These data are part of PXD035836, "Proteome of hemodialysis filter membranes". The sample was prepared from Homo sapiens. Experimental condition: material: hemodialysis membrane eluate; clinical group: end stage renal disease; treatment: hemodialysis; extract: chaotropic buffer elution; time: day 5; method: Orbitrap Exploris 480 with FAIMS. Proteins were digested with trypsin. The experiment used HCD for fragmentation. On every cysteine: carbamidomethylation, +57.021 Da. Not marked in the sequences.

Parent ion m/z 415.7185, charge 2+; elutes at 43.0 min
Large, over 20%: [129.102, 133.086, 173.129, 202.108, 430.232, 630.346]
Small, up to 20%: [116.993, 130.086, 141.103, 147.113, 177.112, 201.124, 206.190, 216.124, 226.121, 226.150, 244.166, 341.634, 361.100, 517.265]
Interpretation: EALSADPK - 0.99
Mods: none | Error: +5.2 ppm | Explained intensity: 28% | Bond coverage: 5 of 7 | Species: Homo sapiens
Peak annotations: [(630.346, "y6"), (430.232, "y4"), (129.102, "y1-H2O"), (244.166, "y2"), (147.113, "y1"), (517.265, "y5"), (130.086, "y1-NH3")]